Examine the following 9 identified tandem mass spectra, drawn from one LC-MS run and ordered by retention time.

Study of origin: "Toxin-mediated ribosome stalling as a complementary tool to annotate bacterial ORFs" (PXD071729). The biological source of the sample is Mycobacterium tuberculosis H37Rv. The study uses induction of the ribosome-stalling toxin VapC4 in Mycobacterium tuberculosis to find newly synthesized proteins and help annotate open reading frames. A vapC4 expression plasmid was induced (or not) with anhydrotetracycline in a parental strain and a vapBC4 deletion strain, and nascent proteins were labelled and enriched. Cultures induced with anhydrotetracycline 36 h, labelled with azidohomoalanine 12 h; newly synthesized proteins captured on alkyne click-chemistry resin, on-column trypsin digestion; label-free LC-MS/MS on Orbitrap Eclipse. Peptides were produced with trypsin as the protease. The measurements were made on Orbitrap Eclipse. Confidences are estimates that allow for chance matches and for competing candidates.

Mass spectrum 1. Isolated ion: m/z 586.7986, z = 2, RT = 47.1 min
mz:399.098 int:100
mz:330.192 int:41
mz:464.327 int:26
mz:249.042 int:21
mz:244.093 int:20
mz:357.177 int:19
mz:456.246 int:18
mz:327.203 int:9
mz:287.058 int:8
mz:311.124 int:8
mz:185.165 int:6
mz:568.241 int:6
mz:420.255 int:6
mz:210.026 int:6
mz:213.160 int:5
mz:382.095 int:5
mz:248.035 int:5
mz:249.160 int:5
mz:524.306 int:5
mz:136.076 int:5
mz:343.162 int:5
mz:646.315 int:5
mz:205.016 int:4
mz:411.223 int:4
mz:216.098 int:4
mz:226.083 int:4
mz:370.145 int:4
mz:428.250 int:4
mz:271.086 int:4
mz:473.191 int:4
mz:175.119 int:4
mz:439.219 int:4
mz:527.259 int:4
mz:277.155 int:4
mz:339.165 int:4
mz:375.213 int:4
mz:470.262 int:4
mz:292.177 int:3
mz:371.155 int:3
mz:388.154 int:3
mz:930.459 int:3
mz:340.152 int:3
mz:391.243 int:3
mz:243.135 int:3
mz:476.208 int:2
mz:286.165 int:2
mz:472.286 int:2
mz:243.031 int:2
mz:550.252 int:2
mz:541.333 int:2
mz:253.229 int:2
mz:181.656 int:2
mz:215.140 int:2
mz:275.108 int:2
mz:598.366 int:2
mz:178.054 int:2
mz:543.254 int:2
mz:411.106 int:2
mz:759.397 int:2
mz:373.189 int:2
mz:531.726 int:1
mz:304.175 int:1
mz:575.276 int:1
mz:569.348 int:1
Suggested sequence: LEGNIAVGEDR [85%]; something unlisted [15%]
Marked peaks: y1 at 175.119; a2 at 215.140; b2 at 243.135; y4 at 476.208; y5 at 575.276; y6 at 646.315; y7 at 759.397; y9 at 930.459

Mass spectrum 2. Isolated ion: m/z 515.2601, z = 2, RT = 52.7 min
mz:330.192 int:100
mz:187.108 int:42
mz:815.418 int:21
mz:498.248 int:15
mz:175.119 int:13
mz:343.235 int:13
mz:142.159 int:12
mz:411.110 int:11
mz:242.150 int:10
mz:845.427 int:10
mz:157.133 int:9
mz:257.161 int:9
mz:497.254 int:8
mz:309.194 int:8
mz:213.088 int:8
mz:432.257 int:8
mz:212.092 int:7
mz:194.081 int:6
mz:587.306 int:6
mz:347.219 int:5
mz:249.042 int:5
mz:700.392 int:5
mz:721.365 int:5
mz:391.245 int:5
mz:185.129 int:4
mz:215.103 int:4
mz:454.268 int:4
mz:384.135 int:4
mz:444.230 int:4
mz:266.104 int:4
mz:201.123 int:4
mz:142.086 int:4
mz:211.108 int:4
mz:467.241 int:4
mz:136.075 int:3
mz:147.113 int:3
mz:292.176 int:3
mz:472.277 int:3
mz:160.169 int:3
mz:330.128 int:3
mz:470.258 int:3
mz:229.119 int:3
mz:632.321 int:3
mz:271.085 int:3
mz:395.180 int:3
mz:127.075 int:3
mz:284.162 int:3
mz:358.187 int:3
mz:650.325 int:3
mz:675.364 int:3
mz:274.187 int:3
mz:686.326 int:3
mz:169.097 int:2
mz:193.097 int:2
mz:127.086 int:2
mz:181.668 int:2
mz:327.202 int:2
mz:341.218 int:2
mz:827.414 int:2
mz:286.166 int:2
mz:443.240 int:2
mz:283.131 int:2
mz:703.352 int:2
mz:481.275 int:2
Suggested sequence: DVDIDEPVK [99%]
Marked peaks: y1 at 147.113; a2 at 187.108; b2 at 215.103; b3 at 330.128; y3 at 343.235; y4-H2O at 454.268; y4 at 472.277; y5 at 587.306; y6 at 700.392; y7 at 815.418

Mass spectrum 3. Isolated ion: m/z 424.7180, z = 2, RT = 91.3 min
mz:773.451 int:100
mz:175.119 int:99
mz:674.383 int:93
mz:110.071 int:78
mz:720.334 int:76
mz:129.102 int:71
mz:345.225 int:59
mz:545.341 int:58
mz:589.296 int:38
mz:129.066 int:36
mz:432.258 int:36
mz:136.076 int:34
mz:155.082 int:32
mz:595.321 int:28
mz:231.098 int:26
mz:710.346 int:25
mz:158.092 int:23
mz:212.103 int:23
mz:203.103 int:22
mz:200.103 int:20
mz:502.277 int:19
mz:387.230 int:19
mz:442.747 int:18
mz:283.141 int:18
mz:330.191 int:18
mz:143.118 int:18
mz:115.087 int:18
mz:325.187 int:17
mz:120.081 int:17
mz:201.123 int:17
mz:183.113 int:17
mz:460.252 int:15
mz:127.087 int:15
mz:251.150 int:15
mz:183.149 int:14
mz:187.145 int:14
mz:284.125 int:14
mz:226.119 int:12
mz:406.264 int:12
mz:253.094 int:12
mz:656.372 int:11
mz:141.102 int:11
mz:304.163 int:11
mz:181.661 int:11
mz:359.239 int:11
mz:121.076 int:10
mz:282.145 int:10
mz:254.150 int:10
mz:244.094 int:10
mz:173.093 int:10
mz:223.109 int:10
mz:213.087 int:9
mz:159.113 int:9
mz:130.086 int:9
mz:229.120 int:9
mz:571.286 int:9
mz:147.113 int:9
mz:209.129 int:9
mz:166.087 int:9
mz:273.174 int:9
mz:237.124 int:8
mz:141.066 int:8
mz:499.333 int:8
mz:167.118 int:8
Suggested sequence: KMEDGLR [99%]
Marked peaks: y1-NH3 at 158.092; y1 at 175.119; b4-NH3(2+) at 244.094; y3 at 345.225; y4 at 460.252; y5-H2O at 571.286; y5 at 589.296; y6 at 720.334
Looks chimeric with: AGAATEVELKER/3 at m/z 425.23, with b2 at 129.066; b3 at 200.103; y2 at 304.163; y3 at 432.258; y4 at 545.341; y5 at 674.383; y6 at 773.451

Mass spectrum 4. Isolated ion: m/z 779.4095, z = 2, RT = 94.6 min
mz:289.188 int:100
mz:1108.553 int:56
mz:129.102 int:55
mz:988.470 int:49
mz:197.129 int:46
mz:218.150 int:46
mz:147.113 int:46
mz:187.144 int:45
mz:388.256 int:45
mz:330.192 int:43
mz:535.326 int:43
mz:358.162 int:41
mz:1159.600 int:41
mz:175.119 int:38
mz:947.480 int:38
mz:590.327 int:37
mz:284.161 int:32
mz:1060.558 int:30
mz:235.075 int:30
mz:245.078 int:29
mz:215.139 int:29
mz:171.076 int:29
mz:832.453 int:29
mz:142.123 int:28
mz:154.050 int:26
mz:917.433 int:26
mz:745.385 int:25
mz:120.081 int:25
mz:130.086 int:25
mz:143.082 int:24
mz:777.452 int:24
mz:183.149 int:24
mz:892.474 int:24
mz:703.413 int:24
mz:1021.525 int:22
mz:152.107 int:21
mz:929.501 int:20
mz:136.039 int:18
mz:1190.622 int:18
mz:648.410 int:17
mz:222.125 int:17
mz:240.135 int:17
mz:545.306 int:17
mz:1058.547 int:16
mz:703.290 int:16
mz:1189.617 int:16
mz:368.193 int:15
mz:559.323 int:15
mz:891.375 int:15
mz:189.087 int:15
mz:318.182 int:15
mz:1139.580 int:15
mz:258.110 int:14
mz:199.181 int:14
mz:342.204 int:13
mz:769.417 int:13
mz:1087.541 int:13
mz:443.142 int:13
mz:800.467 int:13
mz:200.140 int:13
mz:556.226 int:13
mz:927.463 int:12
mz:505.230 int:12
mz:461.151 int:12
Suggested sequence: STPLTEEQIGEVVR [90%]
Marked peaks: b2-H2O at 171.076; y1 at 175.119; b2 at 189.087; y5 at 559.323; y7 at 800.467; y8 at 929.501; y9 at 1058.547; y10 at 1159.600
Looks chimeric with: LTSM[Oxidation]SEDELFVAAK/2 at m/z 778.88, with y1 at 147.113; b2 at 215.139; y2 at 218.150; y3 at 289.188; y4 at 388.256; y5 at 535.326; y6 at 648.410; y7 at 777.452; y8 at 892.474; y9 at 1021.525; y10 at 1108.553

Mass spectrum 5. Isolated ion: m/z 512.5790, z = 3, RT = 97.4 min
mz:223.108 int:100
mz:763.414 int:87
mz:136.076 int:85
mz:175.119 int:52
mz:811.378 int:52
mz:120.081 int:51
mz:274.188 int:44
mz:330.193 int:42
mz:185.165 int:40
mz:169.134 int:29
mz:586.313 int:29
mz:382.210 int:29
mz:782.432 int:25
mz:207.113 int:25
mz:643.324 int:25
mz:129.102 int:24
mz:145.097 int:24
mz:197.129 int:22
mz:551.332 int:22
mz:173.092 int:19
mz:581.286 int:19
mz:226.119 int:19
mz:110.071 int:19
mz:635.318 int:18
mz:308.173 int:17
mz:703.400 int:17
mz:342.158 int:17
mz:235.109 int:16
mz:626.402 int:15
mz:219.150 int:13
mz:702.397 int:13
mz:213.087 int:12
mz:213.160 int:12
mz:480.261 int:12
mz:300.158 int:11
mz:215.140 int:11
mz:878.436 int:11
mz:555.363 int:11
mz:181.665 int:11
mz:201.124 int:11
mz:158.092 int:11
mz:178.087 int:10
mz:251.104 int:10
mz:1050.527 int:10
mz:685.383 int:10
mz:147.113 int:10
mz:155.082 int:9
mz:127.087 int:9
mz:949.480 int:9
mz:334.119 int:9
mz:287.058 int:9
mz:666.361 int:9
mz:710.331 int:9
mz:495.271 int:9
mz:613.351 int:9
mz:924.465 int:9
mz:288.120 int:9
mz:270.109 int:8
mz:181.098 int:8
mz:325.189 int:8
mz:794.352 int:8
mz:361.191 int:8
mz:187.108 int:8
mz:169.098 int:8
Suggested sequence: SYYATADPDTFRK selected as M+1 [90%]
Marked peaks: imm(F) at 120.081; y1-H2O at 129.102; imm(Y) at 136.076; y1 at 147.113; a2 at 223.108; b2 at 251.104; TAD-H2O internal at 270.109; TAD internal at 288.120; y6(2+) at 382.210; y4 at 551.332; y5 at 666.361; y6 at 763.414; y7 at 878.436; y8 at 949.480; y9 at 1050.527

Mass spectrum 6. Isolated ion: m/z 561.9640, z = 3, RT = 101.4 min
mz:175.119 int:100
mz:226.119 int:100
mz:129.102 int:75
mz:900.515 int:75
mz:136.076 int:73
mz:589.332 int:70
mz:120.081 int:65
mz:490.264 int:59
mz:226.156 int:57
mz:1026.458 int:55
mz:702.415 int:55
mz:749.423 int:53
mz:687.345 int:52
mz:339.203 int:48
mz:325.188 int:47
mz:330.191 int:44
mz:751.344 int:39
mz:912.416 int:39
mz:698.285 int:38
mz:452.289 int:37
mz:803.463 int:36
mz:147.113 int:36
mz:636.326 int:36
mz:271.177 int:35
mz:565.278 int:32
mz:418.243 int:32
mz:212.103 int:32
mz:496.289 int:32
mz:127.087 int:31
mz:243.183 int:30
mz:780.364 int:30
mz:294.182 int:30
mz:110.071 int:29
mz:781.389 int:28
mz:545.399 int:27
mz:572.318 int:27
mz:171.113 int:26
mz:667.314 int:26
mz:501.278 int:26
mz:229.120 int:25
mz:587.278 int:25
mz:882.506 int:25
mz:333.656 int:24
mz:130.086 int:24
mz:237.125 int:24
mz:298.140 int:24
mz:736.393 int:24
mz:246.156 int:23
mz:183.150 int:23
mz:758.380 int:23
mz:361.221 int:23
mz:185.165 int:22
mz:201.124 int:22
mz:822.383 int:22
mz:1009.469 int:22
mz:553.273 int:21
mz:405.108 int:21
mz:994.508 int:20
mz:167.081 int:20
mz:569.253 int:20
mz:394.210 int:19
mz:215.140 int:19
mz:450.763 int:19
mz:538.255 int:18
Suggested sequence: LPQIPAELADAM[Oxidation]ATAR [99%]
Marked peaks: y1 at 175.119; a2 at 183.150; y2 at 246.156; b3 at 339.203; y4 at 418.243; b4 at 452.289; y5-CH4SO at 501.278; y5 at 565.278; y6-CH4SO at 572.318; y7-CH4SO at 687.345; b7 at 749.423; y7 at 751.344; y8-CH4SO at 758.380; y8 at 822.383

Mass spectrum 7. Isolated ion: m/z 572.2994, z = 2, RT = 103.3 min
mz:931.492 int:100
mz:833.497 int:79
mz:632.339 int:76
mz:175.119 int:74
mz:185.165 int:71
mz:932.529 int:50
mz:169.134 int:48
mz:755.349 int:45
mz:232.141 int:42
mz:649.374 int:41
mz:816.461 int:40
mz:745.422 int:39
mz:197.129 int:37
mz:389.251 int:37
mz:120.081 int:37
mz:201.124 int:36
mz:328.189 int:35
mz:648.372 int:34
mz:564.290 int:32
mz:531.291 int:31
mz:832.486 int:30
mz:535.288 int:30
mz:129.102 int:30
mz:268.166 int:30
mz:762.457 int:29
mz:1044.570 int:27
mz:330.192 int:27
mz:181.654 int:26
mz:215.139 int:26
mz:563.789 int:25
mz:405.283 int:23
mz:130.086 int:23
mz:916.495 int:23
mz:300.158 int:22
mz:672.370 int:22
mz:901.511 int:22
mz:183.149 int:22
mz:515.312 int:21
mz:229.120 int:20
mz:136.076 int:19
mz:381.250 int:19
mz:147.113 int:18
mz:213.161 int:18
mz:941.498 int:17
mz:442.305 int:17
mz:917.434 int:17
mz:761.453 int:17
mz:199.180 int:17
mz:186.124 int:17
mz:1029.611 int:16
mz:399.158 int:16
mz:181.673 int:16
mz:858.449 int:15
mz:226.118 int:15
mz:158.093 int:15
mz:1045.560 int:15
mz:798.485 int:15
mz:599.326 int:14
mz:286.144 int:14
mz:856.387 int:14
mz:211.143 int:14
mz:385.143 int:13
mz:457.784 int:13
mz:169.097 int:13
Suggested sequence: REWPADTIR [90%]
Marked peaks: y1-NH3 at 158.093; y1 at 175.119; y3 at 389.251; precursor-NH3(2+) at 563.789; precursor-NH3(2+)+i at 564.290; y6 at 672.370; b6 at 755.349; y7 at 858.449
Looks chimeric with: VLDALTALDGR/2 at m/z 572.32, with b2 at 213.161; y2 at 232.141; b3 at 328.189; y5 at 531.291; y6 at 632.339; y7 at 745.422; y8 at 816.461; y9 at 931.492; y10 at 1044.570

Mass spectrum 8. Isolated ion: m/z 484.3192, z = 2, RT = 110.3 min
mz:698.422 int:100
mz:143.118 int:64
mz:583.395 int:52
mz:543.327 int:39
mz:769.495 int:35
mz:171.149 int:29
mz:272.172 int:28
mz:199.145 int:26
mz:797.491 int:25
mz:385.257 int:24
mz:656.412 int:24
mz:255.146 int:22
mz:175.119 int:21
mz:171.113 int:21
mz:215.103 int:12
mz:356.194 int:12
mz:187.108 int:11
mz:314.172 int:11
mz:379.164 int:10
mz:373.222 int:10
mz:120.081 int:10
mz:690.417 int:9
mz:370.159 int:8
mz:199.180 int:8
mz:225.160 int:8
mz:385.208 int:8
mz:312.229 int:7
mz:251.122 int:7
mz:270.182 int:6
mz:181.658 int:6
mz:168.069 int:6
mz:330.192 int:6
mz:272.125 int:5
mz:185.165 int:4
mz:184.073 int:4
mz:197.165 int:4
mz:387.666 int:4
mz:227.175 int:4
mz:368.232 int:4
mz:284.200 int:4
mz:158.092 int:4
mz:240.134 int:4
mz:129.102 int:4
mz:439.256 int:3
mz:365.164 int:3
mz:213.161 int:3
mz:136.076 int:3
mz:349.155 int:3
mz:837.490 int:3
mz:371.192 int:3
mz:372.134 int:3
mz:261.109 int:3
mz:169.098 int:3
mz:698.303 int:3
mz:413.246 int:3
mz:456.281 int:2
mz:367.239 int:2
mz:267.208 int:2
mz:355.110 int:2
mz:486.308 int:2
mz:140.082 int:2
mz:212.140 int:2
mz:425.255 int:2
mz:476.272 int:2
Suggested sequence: VVLLGIPTR [95%]
Marked peaks: y1-NH3 at 158.092; a2 at 171.149; y1 at 175.119; b2 at 199.145; LLG internal at 284.200; b3 at 312.229; y3-NH3 at 356.194; y3 at 373.222; y7(2+) at 385.257; y4 at 486.308; y5 at 543.327; y6 at 656.412; y7 at 769.495
Looks chimeric with: GLVDVVIPR/2 at m/z 484.30, with b2 at 171.113; b3 at 270.182; y2 at 272.172; b4 at 385.208; y5 at 583.395; y6 at 698.422; y7 at 797.491

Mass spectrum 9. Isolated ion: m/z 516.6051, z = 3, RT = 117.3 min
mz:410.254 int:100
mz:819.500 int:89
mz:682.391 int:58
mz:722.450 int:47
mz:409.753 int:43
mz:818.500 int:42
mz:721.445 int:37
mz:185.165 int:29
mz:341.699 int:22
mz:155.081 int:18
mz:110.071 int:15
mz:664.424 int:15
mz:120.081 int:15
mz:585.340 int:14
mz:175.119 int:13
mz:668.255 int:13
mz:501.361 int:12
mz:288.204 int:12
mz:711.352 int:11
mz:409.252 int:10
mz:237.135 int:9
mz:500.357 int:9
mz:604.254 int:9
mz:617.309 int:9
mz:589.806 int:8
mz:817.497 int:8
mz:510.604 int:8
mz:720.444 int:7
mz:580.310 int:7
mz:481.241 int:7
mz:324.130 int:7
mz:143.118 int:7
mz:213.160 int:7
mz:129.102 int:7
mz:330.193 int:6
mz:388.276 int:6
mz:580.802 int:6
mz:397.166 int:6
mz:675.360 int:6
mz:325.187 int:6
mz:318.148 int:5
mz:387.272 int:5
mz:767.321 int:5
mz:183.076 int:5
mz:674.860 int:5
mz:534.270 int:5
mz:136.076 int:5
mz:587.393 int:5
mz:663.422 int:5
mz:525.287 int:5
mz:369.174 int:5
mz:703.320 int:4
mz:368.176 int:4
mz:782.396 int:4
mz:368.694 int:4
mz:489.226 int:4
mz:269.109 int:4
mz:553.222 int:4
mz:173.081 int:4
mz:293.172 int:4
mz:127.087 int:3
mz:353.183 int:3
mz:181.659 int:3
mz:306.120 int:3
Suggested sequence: QAGLEVMHPPAELR [99%]
Marked peaks: imm(H) at 110.071; y1 at 175.119; b2-NH3 at 183.076; y2 at 288.204; y5(2+) at 293.172; y6(2+) at 341.699; b4-NH3 at 353.183; VMH internal at 368.176; b5-H2O at 481.241; precursor-H2O(3+) at 510.604; y9(2+) at 525.287; b6-H2O at 580.310; y10-H2O(2+) at 580.802; y5 at 585.340; y10(2+) at 589.806; y12(2+) at 674.860; y12(2+)+i at 675.360; y6 at 682.391; b7-H2O at 711.352
Looks chimeric with: VLPGYILVR/2 at m/z 515.33, with b2 at 213.160; y3 at 387.272; y4 at 500.357; y5 at 663.422; y6 at 720.444; y7 at 817.497